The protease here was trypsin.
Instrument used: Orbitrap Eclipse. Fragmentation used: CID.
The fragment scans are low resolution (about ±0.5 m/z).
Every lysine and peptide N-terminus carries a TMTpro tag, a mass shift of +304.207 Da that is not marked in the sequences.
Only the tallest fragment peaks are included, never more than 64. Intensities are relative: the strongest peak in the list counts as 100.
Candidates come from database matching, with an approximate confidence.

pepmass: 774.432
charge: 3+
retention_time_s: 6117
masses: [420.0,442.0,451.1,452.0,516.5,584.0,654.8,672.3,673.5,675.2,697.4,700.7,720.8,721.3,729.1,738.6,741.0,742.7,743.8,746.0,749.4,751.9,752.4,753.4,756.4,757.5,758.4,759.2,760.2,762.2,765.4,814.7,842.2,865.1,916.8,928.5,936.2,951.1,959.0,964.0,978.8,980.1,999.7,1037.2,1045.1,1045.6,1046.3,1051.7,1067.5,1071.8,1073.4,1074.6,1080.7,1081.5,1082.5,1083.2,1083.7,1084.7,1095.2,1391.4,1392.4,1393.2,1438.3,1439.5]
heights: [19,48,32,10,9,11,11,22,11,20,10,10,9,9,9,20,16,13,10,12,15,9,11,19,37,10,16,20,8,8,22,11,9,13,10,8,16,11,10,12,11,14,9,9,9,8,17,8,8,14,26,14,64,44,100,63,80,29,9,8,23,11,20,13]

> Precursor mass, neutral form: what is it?
Multiplying (m/z − 1.00728) by 3 gives a neutral mass of 2320.274 Da.

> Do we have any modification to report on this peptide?
Yes. To be listed: dioxidation on W2.

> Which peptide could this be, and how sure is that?
DW[Dioxidation]QVISEEDKK
Reliability: probable

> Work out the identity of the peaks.
| m/z | ion |
|---|---|
| 451.1 | y1 |
| 672.3 | y6^2+ |
| 1438.3 | b9 |
| 420.0 | b1 |
| 936.2 | b10^2+ |
| 865.1 | b4 |
| 452.0 | y1 isotope |
| 729.1 | y7^2+ |
| 842.2 | y9^2+ |